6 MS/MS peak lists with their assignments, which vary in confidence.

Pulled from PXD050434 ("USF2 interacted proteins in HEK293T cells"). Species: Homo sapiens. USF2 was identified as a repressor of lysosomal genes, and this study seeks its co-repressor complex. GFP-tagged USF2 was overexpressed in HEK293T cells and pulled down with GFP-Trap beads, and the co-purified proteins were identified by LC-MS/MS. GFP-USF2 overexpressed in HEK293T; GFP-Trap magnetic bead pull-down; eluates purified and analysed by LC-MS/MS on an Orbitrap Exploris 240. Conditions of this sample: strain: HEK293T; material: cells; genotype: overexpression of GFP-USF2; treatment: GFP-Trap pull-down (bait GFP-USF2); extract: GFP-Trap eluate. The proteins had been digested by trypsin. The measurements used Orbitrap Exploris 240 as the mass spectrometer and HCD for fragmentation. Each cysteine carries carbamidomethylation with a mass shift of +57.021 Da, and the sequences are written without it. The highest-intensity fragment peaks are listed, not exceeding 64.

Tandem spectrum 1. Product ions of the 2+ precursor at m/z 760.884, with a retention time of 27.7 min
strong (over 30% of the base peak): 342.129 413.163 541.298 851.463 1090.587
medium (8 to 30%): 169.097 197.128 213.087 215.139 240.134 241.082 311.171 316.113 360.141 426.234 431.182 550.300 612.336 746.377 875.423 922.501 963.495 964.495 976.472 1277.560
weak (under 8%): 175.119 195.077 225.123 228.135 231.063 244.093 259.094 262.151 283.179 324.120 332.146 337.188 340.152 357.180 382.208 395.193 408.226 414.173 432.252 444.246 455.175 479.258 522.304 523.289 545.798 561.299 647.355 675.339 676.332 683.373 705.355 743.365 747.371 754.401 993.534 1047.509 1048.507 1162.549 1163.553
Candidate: (+42.01)-SETAPAAPAAAPPAEK
Assignment confidence: near certain
Share of listed intensity explained: 65%
Ions assigned: 169.097: internal AP, 240.134: internal APA, 241.082: b2-H2O, 259.094: b2, 311.171: internal APAA, 332.146: a3, 337.188: internal PAAP, 342.129: b3-H2O, 360.141: b3, 395.193: internal PPAE, 408.226: internal PAAPA, 413.163: b4-H2O, 426.234: y9++, 431.182: b4, 444.246: y4, 479.258: internal PAAPAA, 523.289: y5-H2O, 541.298: y5, 545.798: y12++, 612.336: y6, 683.373: y7, 851.463: y9, 922.501: y10, 993.534: y11, 1090.587: y12

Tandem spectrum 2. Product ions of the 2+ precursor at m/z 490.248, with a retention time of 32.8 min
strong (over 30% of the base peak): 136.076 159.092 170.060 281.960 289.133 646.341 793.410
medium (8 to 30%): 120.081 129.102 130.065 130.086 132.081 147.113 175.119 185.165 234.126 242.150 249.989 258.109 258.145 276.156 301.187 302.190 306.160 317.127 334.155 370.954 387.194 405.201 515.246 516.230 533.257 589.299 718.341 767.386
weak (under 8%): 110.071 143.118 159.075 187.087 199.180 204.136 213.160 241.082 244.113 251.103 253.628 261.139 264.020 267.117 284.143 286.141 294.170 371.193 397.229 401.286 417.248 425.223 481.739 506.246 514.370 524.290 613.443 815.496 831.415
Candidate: unassigned

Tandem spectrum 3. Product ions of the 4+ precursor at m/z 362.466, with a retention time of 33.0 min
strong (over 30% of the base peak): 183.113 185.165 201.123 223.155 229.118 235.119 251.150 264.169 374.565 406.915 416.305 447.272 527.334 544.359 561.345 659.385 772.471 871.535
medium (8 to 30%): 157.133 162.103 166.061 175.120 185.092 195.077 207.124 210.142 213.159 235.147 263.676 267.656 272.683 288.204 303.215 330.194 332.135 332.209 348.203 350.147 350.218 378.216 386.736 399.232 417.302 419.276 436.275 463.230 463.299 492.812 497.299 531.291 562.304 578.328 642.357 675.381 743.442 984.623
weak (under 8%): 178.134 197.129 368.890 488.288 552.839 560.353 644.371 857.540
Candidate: unassigned

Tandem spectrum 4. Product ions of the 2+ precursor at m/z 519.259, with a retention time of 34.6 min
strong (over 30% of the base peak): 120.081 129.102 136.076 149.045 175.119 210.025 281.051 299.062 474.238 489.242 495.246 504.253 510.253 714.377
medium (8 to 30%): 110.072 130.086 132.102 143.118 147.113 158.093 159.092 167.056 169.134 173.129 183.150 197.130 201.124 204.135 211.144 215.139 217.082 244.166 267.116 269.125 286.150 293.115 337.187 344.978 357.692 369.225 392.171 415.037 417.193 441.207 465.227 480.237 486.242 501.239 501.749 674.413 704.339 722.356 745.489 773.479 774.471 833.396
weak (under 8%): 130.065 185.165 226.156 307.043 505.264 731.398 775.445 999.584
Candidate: unidentified

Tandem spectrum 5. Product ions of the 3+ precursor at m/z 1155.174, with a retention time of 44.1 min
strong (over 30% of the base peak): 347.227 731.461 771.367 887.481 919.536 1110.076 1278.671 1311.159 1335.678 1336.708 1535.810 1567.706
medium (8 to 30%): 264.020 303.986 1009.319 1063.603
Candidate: no peptide assigned

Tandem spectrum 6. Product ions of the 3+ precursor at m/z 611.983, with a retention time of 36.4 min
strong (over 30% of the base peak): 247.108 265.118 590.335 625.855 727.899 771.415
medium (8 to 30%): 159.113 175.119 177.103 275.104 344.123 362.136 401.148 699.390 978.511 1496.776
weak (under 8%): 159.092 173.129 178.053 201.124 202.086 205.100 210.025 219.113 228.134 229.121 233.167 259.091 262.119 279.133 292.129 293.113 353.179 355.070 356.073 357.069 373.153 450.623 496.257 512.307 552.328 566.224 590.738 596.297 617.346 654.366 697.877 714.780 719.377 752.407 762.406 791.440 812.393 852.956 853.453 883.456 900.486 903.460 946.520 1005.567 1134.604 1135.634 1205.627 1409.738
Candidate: unknown